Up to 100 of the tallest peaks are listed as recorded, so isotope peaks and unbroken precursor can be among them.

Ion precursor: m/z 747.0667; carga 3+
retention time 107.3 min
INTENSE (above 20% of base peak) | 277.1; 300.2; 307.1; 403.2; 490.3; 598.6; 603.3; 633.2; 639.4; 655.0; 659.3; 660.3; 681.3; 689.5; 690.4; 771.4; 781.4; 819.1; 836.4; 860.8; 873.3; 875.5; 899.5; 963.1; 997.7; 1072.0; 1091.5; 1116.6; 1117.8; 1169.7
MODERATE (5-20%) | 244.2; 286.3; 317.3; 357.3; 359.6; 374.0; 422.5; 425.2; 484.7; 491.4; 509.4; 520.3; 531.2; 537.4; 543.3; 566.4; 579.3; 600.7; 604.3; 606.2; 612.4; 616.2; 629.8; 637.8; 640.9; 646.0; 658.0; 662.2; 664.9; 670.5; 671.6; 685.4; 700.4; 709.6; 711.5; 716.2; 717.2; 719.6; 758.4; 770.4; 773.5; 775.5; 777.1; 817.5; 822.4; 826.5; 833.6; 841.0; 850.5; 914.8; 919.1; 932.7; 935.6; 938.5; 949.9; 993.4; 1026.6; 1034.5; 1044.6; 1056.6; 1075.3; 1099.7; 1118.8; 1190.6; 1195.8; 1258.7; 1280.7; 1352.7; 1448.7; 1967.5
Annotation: y3 +NNR 403.2, y4 +S 490.3, y5 +L 603.3, y6 +G 660.3, y7 +L 773.5, y10 +LAS 1044.6, b3 +[+27.9949]-SLA 300.2, b6^2+ +LGT 286.3, b13^2+ 655.0, b14^2+ +A 690.4, b17^2+ +SLG 819.1, b18^2+ +L 875.5, b19^2+ +S 919.1, b7-H2O 700.4, b8-H2O 771.4, b13-H2O^2+ 646.0, b14-H2O^2+ 681.3, b15-H2O 1448.7, b16-H2O^2+ 781.4, a6 543.3, y4 isotope 491.4
Peptide: [+27.9949]-SLALGTFAHTPALASLGLSNNR [0.65]; else SLALGTFAHT[+27.9949]PALASLGLSNNR [0.15]; else SLALGT[+27.9949]FAHTPALASLGLSNNR [0.05]; else something else [0.15]
Protein match: Insulin-like growth factor-binding protein complex acid labile subunit (IGFALS, P35858)
Protein positions: 136-157

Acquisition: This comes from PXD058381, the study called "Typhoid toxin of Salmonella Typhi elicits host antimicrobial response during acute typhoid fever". The material is from Homo sapiens. Experimental condition: material: blood plasma, immunodepleted of 14 abundant proteins. Peptides were generated by digestion with trypsin. Acquisition: CID on LTQ Orbitrap Elite. Fragment masses are of low resolution, good to about 0.5 m/z.